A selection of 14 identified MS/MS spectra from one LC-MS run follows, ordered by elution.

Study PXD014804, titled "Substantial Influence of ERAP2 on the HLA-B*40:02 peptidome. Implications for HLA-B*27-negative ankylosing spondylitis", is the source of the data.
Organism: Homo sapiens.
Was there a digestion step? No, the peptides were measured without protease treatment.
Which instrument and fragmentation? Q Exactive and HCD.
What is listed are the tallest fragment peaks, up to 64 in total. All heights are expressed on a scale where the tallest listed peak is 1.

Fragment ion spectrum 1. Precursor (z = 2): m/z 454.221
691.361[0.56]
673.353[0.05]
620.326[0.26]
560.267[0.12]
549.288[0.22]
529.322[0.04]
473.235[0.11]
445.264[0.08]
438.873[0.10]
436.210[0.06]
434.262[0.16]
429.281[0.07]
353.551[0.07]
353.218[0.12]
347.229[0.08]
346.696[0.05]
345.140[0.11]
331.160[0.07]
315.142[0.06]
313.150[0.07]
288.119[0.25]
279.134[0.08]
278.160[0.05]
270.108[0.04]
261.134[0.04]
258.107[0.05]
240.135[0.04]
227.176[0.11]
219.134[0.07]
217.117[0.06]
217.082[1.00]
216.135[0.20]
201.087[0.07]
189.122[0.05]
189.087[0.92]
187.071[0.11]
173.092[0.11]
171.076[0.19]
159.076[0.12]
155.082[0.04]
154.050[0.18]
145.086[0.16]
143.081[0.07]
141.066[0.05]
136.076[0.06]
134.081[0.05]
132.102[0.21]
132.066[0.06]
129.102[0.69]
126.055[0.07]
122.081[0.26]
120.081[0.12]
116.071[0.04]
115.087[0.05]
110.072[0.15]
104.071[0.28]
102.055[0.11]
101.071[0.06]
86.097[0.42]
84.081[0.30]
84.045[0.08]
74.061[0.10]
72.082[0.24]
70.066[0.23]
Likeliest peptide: SEAADSKSL - very strong, 99%
Theoretical neutral mass: 906.4294 Da | Matched intensity: 57% | From protein: Beta/gamma crystallin domain-containing protein 1 (CRYBG1, Q9Y4K1)
Peak assignments:
  217.082 b2
  189.087 a2
  691.361 y7
  86.097 Imm-L/I
  84.081 Imm-K-NH3
  620.326 y6
  288.119 b3
  549.288 y5
  132.102 y1
  216.135 int SK
  434.262 y4
  159.076 int AD-CO
  187.071 int AD
  345.140 int AADS
  102.055 Imm-E
  173.092 int EA-CO
  84.045 Imm-E-H2O
  347.229 y3
  219.134 y2
  143.081 int AA
  201.087 int EA
  331.160 int DSK
  313.150 int DSK-H2O
  115.087 int AA-CO
  258.107 int AAD
  673.353 y7-H2O
  270.108 b3-H2O

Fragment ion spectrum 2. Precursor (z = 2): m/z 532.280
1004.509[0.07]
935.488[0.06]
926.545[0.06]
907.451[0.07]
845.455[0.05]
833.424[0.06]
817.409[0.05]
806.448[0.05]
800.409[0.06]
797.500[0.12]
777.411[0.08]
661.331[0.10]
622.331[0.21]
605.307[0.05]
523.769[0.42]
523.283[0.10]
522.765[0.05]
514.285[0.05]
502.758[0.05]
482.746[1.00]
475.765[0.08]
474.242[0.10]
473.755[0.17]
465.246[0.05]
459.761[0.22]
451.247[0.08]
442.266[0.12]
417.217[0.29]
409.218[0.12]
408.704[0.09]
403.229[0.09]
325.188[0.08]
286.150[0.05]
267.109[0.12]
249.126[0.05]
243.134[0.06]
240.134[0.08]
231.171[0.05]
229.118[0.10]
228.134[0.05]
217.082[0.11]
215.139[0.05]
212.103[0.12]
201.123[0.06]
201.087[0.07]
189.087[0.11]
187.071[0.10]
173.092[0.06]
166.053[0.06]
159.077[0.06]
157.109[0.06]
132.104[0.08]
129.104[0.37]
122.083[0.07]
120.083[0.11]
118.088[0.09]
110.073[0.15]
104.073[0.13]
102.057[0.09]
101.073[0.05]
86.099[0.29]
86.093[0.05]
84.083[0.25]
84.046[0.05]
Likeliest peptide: REFVEREV - strong, 95%
Theoretical neutral mass: 1062.5458 Da | Matched intensity: 16% | From protein: Large ribosomal subunit protein mL43 (MRPL43, Q8N983)
Peak assignments:
  523.769 parent-NH3^2+
  409.218 b6^2+
  120.083 Imm-F
  229.118 y2-H2O
  661.331 b5
  118.088 y1
  403.229 y3
  907.451 y7
  800.409 b6-NH3
  286.150 b2
Likely co-fragmented peptide: KELNHPNIV [z=2] - y2 231.171, y4 442.266, b5 622.331, y7 806.448, b7 833.424, y8 935.488

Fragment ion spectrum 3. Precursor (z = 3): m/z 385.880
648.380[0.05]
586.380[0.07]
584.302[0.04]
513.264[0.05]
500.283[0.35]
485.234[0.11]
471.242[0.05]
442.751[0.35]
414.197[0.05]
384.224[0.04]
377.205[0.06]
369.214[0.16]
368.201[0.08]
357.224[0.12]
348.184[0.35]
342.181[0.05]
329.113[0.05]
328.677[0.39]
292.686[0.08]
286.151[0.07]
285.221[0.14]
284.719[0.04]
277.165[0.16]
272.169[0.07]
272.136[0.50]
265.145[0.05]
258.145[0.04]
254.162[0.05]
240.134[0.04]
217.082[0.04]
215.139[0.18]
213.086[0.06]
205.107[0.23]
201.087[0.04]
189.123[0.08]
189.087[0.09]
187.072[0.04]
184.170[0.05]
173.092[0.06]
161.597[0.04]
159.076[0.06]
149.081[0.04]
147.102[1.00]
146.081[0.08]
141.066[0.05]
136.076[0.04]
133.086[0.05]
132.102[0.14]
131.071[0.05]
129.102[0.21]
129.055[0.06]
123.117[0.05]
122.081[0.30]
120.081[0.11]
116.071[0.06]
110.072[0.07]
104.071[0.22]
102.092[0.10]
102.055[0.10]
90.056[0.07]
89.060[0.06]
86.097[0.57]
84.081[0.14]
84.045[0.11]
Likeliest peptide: RDIRDPRDL - strong, 95%
Theoretical neutral mass: 1154.6156 Da | Matched intensity: 31% | From protein: Nuclear receptor coactivator 5 (NCOA5, Q9HCD5)
Peak assignments:
  86.097 Imm-L/I
  272.136 b2
  328.677 b5^2+
  442.751 y7^2+
  500.283 y4
  132.102 y1
  357.224 a3
  368.201 b6-H2O^2+
  377.205 b6^2+

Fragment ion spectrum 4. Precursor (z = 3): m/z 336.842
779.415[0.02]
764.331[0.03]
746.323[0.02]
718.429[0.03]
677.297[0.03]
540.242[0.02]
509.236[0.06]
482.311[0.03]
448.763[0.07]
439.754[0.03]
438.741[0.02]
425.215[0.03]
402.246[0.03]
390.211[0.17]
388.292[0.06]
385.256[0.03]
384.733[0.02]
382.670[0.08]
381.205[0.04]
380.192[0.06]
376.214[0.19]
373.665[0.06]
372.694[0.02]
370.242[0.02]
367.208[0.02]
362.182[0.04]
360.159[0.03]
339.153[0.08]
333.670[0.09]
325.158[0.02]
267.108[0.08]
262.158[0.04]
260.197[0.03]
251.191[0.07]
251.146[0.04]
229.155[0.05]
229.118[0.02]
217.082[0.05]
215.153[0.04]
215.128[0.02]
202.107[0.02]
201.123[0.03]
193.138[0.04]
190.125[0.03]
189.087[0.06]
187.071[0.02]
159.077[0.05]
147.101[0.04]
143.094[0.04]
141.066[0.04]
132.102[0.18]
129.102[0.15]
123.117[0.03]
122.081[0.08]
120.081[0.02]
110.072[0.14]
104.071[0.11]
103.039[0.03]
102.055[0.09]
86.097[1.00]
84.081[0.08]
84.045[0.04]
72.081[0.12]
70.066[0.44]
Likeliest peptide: SESHVHSLL - very strong, 99%
Theoretical neutral mass: 1007.5036 Da | Matched intensity: 42%
Peak assignments:
  86.097 Imm-L/I
  132.102 y1
  110.072 Imm-H
  72.081 Imm-V
  102.055 Imm-E
  382.670 b7^2+
  339.153 b6^2+
  373.665 b7-H2O^2+
  189.087 a2
  217.082 b2
  84.045 Imm-E-H2O
  677.297 b6
  764.331 b7
  746.323 b7-H2O
  540.242 b5

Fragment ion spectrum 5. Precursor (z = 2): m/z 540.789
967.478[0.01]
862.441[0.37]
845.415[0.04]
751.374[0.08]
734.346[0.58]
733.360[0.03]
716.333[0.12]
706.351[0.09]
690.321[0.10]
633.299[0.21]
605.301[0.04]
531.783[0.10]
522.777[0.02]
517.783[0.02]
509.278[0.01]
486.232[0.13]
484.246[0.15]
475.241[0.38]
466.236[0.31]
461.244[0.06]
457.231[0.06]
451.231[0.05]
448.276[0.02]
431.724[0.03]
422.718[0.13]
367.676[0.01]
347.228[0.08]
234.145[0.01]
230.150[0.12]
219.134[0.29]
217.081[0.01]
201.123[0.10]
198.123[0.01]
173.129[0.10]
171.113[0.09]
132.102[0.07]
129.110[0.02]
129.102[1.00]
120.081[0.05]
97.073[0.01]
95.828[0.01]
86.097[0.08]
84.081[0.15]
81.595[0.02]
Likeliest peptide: REAEFTKSI - very strong, 99%
Theoretical neutral mass: 1079.5611 Da | Matched intensity: 65% | From protein: Signal peptidase complex subunit 2 (SPCS2, Q15005)
Peak assignments:
  734.346 b6
  475.241 b8^2+
  862.441 b7
  466.236 b8-H2O^2+
  219.134 y2
  633.299 b5
  84.081 Imm-K-NH3
  486.232 b4
  422.718 b7-H2O^2+
  716.333 b6-H2O
  230.150 int TK
  531.783 parent-H2O^2+
  201.123 y2-H2O
  706.351 a6
  347.228 y3
  86.097 Imm-L/I
  132.102 y1
  120.081 Imm-F
  605.301 a5
  845.415 b7-NH3
  431.724 b7^2+
  448.276 y4
  367.676 b6^2+

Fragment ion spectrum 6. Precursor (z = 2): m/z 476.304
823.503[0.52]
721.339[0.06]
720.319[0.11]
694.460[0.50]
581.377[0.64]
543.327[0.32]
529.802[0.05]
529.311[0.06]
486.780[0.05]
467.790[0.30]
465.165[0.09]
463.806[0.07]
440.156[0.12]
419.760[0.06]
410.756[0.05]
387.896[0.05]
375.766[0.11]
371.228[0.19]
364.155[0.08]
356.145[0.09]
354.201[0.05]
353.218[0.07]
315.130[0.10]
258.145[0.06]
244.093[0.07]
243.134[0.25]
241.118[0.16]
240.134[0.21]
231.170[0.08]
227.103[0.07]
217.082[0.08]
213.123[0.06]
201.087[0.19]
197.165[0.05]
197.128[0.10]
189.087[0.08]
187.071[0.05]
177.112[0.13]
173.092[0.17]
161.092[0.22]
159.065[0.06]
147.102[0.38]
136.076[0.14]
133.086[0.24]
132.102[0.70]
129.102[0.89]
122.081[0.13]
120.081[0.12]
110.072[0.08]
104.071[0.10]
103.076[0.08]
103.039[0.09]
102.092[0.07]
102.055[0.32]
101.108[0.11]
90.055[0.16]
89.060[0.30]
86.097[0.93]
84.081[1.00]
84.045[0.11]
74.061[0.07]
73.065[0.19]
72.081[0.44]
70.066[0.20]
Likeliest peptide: KELPRPVL - very strong, 99%
Theoretical neutral mass: 950.5913 Da | Matched intensity: 55%
Peak assignments:
  84.081 Imm-K-NH3
  86.097 Imm-L/I
  132.102 y1
  581.377 y5
  823.503 y7
  694.460 y6
  72.081 Imm-V
  102.055 Imm-E
  467.790 parent-NH3^2+
  243.134 int EL
  240.134 b2-H2O
  70.066 Imm-P
  371.228 b3
  241.118 b2-NH3
  101.108 a1
  84.045 Imm-E-H2O
  197.128 int PV
  231.170 y2
  353.218 b3-H2O
  258.145 b2
  354.201 b3-NH3
  410.756 b7^2+

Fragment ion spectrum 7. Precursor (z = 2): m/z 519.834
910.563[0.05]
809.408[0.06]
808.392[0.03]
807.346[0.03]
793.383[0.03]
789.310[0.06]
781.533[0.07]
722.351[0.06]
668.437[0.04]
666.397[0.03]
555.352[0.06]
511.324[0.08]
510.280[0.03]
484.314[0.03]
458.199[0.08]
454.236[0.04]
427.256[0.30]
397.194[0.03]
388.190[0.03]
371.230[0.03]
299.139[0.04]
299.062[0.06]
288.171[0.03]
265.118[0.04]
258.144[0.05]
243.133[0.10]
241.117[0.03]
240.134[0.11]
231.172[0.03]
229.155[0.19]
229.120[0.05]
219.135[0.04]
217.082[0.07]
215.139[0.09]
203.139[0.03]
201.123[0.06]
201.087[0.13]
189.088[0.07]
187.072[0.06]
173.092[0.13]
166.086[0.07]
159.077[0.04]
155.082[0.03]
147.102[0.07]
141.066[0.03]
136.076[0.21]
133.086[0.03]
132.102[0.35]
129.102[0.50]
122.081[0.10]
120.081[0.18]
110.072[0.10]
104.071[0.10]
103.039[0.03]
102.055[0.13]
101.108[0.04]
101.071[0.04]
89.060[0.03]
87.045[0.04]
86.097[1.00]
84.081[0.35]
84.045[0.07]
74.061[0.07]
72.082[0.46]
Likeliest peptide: KELIKPPTI - very strong, 99%
Theoretical neutral mass: 1037.6485 Da | Matched intensity: 43%
Peak assignments:
  86.097 Imm-L/I
  84.081 Imm-K-NH3
  132.102 y1
  427.256 y4
  102.055 Imm-E
  240.134 b2-H2O
  215.139 y2-H2O
  511.324 parent-NH3^2+
  74.061 Imm-T
  84.045 Imm-E-H2O
  555.352 y5
  258.144 b2
  910.563 y8
  101.108 a1
  668.437 y6
  241.117 b2-NH3
  371.230 b3
  484.314 b4

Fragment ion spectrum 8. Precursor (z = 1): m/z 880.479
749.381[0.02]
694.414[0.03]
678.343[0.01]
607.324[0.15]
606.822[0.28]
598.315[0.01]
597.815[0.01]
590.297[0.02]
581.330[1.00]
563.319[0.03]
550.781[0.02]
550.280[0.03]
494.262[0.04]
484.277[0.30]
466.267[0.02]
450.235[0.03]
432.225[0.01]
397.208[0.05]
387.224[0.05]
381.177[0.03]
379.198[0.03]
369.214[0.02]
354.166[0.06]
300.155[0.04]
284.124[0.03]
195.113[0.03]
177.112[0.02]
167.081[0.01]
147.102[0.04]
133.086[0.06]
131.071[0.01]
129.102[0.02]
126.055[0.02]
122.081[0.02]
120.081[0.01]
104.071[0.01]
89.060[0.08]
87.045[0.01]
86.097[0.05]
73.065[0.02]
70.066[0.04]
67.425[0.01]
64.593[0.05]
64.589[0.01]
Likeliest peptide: ADLPPPSAL - very strong, 99%
Theoretical neutral mass: 879.4702 Da | Matched intensity: 64% | From protein: Endoplasmic reticulum membrane sensor NFE2L1 (NFE2L1, Q14494)
Peak assignments:
  581.330 y6
  484.277 y5
  86.097 Imm-L/I
  397.208 b4
  387.224 y4
  300.155 b3
  70.066 Imm-P
  494.262 b5
  563.319 y6-H2O
  694.414 y7
  450.235 int PPPSA
  379.198 b4-H2O
  195.113 int PP
  466.267 y5-H2O
  369.214 y4-H2O
  749.381 b8
  678.343 b7

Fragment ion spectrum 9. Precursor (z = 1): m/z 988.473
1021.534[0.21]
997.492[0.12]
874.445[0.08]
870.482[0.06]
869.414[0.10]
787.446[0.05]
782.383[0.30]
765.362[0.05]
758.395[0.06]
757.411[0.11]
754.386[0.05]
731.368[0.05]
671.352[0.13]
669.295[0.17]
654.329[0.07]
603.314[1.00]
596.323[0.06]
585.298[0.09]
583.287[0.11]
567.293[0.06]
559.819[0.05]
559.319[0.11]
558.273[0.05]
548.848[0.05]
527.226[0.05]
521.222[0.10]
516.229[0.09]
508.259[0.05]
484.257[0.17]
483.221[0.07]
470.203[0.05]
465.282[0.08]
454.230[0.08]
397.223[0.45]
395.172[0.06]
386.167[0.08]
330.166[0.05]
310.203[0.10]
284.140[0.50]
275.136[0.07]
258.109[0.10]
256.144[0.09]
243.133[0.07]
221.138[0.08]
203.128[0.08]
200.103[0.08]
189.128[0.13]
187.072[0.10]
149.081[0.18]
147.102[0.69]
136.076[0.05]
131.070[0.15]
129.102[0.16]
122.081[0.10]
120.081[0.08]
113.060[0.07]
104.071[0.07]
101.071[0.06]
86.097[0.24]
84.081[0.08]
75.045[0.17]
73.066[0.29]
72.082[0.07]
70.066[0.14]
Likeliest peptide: GEAQPWLST - very strong, 99%
Theoretical neutral mass: 987.4662 Da | Matched intensity: 38% | From protein: Interferon regulatory factor 2-binding protein 2 (IRF2BP2, Q7Z5L9)
Peak assignments:
  603.314 y5
  397.223 int PWL
  782.383 b7
  86.097 Imm-L/I
  669.295 b6
  484.257 int PWLS
  70.066 Imm-P
  187.072 b2
  258.109 b3
  869.414 b8
  585.298 y5-H2O
  386.167 b4
  483.221 b5
  101.071 Imm-Q
  754.386 a7
  731.368 y6
  765.362 b7-NH3

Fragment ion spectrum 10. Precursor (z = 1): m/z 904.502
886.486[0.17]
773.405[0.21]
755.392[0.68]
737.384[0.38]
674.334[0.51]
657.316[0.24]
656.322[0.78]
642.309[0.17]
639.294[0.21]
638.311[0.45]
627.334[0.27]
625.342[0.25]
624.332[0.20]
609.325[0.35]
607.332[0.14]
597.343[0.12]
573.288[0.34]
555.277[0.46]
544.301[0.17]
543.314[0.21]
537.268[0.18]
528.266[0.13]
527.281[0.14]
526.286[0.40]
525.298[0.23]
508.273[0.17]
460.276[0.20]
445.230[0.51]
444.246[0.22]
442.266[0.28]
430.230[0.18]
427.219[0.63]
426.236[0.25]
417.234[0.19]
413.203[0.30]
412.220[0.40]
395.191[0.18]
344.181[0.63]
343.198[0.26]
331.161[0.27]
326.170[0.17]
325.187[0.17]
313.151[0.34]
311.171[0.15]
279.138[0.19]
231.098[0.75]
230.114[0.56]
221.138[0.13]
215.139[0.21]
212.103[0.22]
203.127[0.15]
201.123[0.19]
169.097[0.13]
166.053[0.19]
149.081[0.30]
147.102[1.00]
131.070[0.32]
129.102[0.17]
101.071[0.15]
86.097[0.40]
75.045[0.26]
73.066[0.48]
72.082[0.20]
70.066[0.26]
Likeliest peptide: TELTQTVL - very strong, 99%
Theoretical neutral mass: 903.4913 Da | Matched intensity: 47% | From protein: Ski-like protein (SKIL, P12757)
Peak assignments:
  656.322 b6-H2O
  231.098 b2
  755.392 b7-H2O
  427.219 b4-H2O
  344.181 b3
  674.334 b6
  445.230 b4
  555.277 b5-H2O
  86.097 Imm-L/I
  573.288 b5
  313.151 int TQT-H2O
  442.266 y4-H2O
  331.161 int TQT
  343.198 int LTQ
  444.246 int LTQT
  543.314 y5-H2O
  773.405 b7
  72.082 Imm-V
  460.276 y4
  417.234 a4
  430.230 int TQTV
  325.187 int LTQ-H2O
  544.301 y5-NH3
  886.486 parent-H2O
  101.071 Imm-Q

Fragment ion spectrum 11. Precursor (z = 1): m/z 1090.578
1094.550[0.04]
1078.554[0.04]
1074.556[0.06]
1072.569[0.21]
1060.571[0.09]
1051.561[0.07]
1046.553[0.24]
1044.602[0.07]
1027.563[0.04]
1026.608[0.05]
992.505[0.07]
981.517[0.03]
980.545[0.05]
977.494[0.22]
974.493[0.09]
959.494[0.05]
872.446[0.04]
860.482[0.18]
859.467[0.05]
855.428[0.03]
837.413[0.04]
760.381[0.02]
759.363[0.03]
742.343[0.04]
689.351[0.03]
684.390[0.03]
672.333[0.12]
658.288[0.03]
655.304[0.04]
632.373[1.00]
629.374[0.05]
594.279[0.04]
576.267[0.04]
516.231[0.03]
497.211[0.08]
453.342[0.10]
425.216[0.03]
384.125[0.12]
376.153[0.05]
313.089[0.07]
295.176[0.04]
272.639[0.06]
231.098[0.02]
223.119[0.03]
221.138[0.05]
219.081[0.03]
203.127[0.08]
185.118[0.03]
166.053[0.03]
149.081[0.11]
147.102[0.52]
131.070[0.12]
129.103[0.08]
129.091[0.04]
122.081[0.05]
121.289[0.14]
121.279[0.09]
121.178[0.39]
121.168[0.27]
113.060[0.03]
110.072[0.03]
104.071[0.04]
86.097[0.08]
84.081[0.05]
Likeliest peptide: TEIDGRSISL - very strong, 99%
Theoretical neutral mass: 1089.5666 Da | Matched intensity: 30% | From protein: Nucleolin (NCL, P19338)
Peak assignments:
  632.373 y6
  1072.569 parent-H2O
  860.482 y8
  672.333 b6
  86.097 Imm-L/I
  655.304 b6-NH3
  872.446 b8
  742.343 b7-NH3
  516.231 b5
  855.428 b8-NH3
  759.363 b7
  231.098 b2

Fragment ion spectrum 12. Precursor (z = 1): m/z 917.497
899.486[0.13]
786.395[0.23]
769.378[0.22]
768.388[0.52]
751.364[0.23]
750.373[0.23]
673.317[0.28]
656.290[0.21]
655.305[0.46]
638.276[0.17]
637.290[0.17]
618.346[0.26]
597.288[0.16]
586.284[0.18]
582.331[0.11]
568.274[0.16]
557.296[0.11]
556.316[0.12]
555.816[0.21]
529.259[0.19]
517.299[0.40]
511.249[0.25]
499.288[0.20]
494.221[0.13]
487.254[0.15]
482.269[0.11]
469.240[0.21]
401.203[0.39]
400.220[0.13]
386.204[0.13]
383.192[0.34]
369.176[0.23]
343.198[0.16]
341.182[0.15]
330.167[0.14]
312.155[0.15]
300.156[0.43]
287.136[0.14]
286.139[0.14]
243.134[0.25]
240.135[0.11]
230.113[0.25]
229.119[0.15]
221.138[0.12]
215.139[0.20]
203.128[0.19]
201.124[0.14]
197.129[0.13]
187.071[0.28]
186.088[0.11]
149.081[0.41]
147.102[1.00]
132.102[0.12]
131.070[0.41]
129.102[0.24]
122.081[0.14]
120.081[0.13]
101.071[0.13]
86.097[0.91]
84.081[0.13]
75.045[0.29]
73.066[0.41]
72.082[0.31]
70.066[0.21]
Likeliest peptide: GELTQGSLL - very strong, 99%
Theoretical neutral mass: 916.4866 Da | Matched intensity: 52% | From protein: Antigen peptide transporter 2 (TAP2, Q03519)
Peak assignments:
  86.097 Imm-L/I
  768.388 b8-H2O
  655.305 b7-H2O
  300.156 b3
  517.299 y5
  401.203 b4
  383.192 b4-H2O
  187.071 b2
  673.317 b7
  618.346 y6
  243.134 int EL
  511.249 b5-H2O
  230.113 int TQ
  786.395 b8
  769.378 b8-NH3
  656.290 b7-NH3
  499.288 y5-H2O
  215.139 int LT
  529.259 b5
  586.284 b6
  568.274 b6-H2O
  343.198 int LTQ
  287.136 int TQG
  201.124 int SL
  197.129 int LT-H2O
  386.204 int QGSL
  899.486 parent-H2O
  101.071 Imm-Q
  400.220 int LTQG
  132.102 y1
  186.088 int QG

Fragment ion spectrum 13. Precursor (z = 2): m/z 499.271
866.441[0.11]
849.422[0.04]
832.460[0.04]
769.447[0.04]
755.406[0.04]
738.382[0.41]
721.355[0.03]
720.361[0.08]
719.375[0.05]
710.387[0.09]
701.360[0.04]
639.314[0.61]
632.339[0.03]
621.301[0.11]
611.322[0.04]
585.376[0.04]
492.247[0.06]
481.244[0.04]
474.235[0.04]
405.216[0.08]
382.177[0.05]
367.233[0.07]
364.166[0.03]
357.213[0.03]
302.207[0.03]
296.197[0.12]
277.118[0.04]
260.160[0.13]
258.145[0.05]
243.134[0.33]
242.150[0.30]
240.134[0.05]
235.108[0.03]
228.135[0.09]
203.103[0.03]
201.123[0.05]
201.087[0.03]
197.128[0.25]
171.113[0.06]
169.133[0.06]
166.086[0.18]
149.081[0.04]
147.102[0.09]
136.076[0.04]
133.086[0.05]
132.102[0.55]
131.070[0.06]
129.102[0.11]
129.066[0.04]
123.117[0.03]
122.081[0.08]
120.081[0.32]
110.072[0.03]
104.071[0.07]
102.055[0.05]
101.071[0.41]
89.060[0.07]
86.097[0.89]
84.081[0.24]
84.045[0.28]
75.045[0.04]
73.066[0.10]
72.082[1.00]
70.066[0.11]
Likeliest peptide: KEFSFVQL - very strong, 99%
Theoretical neutral mass: 996.5280 Da | Matched intensity: 74% | From protein: Argininosuccinate lyase (ASL, P04424)
Peak assignments:
  72.082 Imm-V
  86.097 Imm-L/I
  639.314 b5
  132.102 y1
  101.071 Imm-Q
  738.382 b6
  243.134 y2-NH3
  120.081 Imm-F
  242.150 y2-H2O
  84.045 Imm-E-H2O
  84.081 Imm-K-NH3
  260.160 y2
  866.441 b7
  621.301 b5-H2O
  710.387 a6
  228.135 int VQ
  405.216 b3
  492.247 b4
  102.055 Imm-E
  240.134 b2-H2O
  258.145 b2
  382.177 int FSF
  481.244 int FSFV
  611.322 a5
  849.422 b7-NH3
  277.118 int EF
  474.235 b4-H2O
  235.108 int FS
  364.166 int FSF-H2O
  721.355 b6-NH3

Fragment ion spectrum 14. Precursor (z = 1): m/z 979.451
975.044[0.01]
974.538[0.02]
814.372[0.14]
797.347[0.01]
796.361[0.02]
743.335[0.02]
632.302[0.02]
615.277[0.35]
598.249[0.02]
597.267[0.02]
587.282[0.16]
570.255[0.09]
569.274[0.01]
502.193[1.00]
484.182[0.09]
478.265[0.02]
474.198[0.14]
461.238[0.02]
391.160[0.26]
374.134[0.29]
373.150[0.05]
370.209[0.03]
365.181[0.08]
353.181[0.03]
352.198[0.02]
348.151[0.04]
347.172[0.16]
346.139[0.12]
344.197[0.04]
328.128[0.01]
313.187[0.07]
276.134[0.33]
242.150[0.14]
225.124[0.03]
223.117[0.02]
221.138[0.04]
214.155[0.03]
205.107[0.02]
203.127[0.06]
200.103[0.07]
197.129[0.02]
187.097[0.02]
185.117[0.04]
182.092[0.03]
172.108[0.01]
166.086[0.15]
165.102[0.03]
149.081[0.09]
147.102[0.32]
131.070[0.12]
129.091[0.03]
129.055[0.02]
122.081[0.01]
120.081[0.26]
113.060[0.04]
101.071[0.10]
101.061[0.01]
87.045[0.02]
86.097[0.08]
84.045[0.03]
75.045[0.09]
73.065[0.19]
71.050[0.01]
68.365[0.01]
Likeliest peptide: (-17.03)-QDFQIQAF - very strong, 99%
Theoretical neutral mass: 978.4447 Da | Matched intensity: 72% | From protein: V-type proton ATPase subunit S1 (ATP6AP1, Q15904)
Peak assignments:
  502.193 b4
  615.277 b5
  276.134 int FQ
  374.134 b3
  120.081 Imm-F
  391.160 int DFQ
  347.172 y3-H2O
  587.282 a5
  166.086 y1
  242.150 int QI
  814.372 b7
  474.198 a4
  346.139 a3
  101.071 Imm-Q
  484.182 b4-H2O
  365.181 y3
  86.097 Imm-L/I
  200.103 int QA
  313.187 int IQA
  370.209 int QIQ
  214.155 int QI-CO
  84.045 a1
  598.249 b5-NH3
  743.335 b6
  478.265 y4
  597.267 b5-H2O
  461.238 y4-NH3
  796.361 b7-H2O
  797.347 b7-NH3
  172.108 int QA-CO